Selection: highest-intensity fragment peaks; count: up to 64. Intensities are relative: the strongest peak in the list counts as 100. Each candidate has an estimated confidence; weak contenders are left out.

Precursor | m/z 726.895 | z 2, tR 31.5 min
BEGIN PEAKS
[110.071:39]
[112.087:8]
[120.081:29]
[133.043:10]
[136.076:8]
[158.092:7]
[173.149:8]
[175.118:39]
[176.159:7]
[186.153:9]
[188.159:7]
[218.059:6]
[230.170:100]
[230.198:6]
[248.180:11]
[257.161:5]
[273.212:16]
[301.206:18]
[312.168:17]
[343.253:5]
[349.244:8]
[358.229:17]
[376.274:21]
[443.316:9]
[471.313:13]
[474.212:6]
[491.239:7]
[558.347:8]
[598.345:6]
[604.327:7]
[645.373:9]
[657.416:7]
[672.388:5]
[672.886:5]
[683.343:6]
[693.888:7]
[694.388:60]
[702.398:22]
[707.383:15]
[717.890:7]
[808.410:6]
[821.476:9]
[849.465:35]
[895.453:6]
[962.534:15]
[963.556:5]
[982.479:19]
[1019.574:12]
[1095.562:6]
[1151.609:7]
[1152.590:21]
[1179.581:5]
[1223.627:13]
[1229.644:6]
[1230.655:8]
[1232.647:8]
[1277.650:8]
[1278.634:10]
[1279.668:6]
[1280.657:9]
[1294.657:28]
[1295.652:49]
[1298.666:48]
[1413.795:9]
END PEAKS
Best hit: (+229.16)-AGLSSGFIGC(+57.02)VR (confidence 99%)
Modifications: a TMT 6/10/11-plex tag on the N-terminus and carbamidomethylation on C10
Matched intensity: 50%
Cleavages seen: 11 of 11
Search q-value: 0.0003
Protein match: Basement membrane-specific heparan sulfate proteoglycan core protein (HSPG2, P98160)
Neutral mass: 1451.775 Da
Fragment annotation:
175.118 → y1
491.239 → y4
604.327 → y5
808.410 → y7
895.453 → y8
982.479 → y9
1095.562 → y10
1152.590 → y11
301.206 → b1
358.229 → b2
471.313 → b3
558.347 → b4
645.373 → b5
702.398 → b6
849.465 → b7
962.534 → b8
1019.574 → b9
1179.581 → b10
158.092 → y1-NH3
257.161 → y2-NH3
474.212 → y4-NH3
273.212 → a1
443.316 → a3
821.476 → a7
1151.609 → a10
717.890 → p-H2O^2
112.087 → imm. R-NH3
120.081 → imm. F
133.043 → imm. C(cam)
230.170 → intact tag

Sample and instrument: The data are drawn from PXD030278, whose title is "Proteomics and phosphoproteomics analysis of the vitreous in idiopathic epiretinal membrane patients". Organism: Homo sapiens. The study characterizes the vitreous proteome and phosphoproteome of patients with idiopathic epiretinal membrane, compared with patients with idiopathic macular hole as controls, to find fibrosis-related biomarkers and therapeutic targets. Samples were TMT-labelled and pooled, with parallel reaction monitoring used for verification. Experimental condition: material: vitreous humor. The peptides come from proteins digested with trypsin. How were the spectra acquired? On Orbitrap Exploris 480, using HCD.